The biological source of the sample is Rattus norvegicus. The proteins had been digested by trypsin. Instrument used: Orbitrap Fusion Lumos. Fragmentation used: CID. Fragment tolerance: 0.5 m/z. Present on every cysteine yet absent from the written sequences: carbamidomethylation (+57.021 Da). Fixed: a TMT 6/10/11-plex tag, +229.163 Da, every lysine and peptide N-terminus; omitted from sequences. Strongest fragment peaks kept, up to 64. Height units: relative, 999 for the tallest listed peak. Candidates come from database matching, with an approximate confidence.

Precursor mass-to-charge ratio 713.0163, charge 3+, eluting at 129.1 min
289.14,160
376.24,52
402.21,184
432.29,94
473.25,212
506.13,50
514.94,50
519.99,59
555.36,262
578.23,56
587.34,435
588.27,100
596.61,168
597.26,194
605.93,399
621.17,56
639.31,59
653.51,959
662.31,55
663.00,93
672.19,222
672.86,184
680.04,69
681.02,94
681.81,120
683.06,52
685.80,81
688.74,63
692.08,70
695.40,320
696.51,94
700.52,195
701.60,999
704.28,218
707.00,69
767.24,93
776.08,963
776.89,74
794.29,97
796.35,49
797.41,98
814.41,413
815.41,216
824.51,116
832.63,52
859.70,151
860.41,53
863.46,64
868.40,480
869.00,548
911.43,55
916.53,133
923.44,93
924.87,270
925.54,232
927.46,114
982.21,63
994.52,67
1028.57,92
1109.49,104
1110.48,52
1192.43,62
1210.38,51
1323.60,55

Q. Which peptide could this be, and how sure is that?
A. SGGM(+15.99)SEEDATLNLNAINR
Certainty: very high

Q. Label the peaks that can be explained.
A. 289.14 y2, 402.21 y3, 473.25 y4, 514.94 y9^2, 555.36 b9^2, 578.23 b4, 587.34 y5, 588.27 y5+i, 605.93 b10^2, 653.51 b11-18^2, 662.31 b11^2, 672.19 y12^2, 700.52 y6, 707.00 p-18^3, 776.08 b13^2, 794.29 b6, 796.35 y7-18, 797.41 y7-17, 814.41 y7, 815.41 y7+i, 868.40 b15^2, 923.44 b7, 924.87 b16^2, 927.46 y8, 982.21 b17^2, 1028.57 y9, 1109.49 b9, 1110.48 b9+i, 1192.43 b10-18, 1210.38 b10, 1323.60 b11

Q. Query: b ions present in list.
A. b4, b6, b7, b9, b10, b11, b13, b15, b16 and b17.

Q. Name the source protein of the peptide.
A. Fructose-bisphosphate aldolase (Aldob, F7FHU2), residues 303 to 320.

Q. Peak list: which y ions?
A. y2, y3, y4, y5, y6, y7, y8, y9 and y12.

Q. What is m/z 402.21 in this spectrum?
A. m/z: 402.21 | Ion: y3 | Description: the last 3 residues (INR), charge 1+